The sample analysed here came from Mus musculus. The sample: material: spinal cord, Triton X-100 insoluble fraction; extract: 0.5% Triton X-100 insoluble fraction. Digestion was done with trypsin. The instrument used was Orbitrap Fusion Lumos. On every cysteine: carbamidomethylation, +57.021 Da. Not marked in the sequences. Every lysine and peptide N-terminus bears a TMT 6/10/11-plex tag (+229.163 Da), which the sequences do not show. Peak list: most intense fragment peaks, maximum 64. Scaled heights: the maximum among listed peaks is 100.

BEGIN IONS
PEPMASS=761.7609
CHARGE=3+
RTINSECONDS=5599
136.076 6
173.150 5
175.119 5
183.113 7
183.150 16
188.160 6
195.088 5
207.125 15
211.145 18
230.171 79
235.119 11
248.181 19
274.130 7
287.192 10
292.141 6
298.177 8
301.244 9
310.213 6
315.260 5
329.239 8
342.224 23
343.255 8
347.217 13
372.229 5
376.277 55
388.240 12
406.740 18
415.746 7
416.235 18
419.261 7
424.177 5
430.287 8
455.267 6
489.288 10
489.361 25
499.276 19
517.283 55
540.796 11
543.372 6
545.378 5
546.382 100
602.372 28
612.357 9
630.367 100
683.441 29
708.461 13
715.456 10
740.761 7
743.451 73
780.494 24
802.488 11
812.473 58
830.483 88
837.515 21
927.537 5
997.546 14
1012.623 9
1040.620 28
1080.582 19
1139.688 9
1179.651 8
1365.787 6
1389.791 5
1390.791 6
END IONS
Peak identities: 376.277 -> y1 +K, 489.361 -> y2 +L, 546.382 -> y3 +G, 683.441 -> y4 +H, 342.224 -> y4 2+, 780.494 -> y5 +P, 837.515 -> y6 +G, 419.261 -> y6 2+, 997.546 -> y7 +C, 499.276 -> y7 2+, 287.192 -> b1 +G, 416.235 -> b2 +E, 517.283 -> b3 +T, 630.367 -> b4 +L, 743.451 -> b5 +L, 830.483 -> b6 +S, 927.537 -> b7 +P, 1040.620 -> b8 +L, 1139.688 -> b9 +V, 1080.582 -> y8-CH4SO, 1179.651 -> y9-CH4SO, 1389.791 -> y11-CH4SO, 612.357 -> b4-H2O, 812.473 -> b6-H2O, 388.240 -> a2, 489.288 -> a3, 602.372 -> a4, 715.456 -> a5, 802.488 -> a6, 1012.623 -> a8, 183.150 -> int. PL-CO, 195.088 -> int. HG, 207.125 -> int. PH-CO, 211.145 -> int. PL, 235.119 -> int. PH, 292.141 -> int. GPH, 298.177 -> int. LSP, 310.213 -> int. PLV, 230.171 -> tag ion, 1390.791 -> y11-CH4SO 13C
Match: GETLLSPLVM[Oxidation]CGPHGLK (prob. 99%)
Chemical formula: C95[13C]8H173N23[15N]2O28S2; Calculated mass: 2282.2532 Da; Precursor mass error: +3.3 ppm; Bonds covered: 16 of 16; Protein's organism: Mus musculus; Observed mass: 2282.261 Da; Stretches of unproven order: none